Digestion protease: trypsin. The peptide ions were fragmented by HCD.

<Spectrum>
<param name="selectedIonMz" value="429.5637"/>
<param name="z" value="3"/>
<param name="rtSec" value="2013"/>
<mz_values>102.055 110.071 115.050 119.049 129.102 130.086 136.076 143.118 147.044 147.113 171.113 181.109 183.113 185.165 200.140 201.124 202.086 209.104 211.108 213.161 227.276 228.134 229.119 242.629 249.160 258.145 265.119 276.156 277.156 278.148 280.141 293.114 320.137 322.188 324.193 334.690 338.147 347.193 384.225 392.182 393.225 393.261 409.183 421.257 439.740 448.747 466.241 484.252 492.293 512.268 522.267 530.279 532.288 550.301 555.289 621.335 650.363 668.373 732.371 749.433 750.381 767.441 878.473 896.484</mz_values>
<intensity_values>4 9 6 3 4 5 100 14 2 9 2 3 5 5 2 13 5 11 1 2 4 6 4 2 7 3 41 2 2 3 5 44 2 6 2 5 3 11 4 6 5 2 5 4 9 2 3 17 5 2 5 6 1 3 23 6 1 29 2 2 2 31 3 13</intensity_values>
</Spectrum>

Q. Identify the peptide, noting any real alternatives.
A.
1) GGIYEVLAHAEK (0.99)

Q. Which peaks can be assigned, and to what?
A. imm. E = 102.055 | imm. H = 110.071 | b2 = 115.050 | y1-H2O = 129.102 | y1-NH3 = 130.086 | imm. Y = 136.076 | internal-GI-CO = 143.118 | y1 = 147.113 | internal-GI = 171.113 | internal-AH-CO = 181.109 | internal-VL-CO = 185.165 | a3 = 200.140 | internal-EV-CO = 201.124 | internal-AH = 209.104 | internal-EV-H2O = 211.108 | internal-VL = 213.161 | b3 = 228.134 | internal-EV = 229.119 | y4(2+) = 242.629 | internal-IY-CO = 249.160 | y2-H2O = 258.145 | internal-YE-CO = 265.119 | y2 = 276.156 | internal-IY = 277.156 | y5(2+) = 278.148 | internal-AHA = 280.141 | internal-YE = 293.114 | internal-HAE-H2O = 320.137 | internal-LAH = 322.188 | y6(2+) = 334.690 | internal-HAE = 338.147 | y3 = 347.193 | y7(2+) = 384.225 | internal-YEV = 392.182 | internal-LAHA = 393.225 | internal-AHAE = 409.183 | internal-VLAH = 421.257 | y8-H2O(2+) = 439.740 | y8(2+) = 448.747 | y4-H2O = 466.241 | y4 = 484.252 | y9(2+) = 530.279 | y5 = 555.289 | y6-H2O = 650.363 | y6 = 668.373 | y7-H2O = 749.433 | y7 = 767.441 | y8-H2O = 878.473 | y8 = 896.484

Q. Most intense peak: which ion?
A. The ion observed at m/z 136.076 is imm. Y. It represents the immonium ion of tyrosine.

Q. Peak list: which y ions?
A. y1, y2, y3, y4, y5, y6, y7, y8 and y9.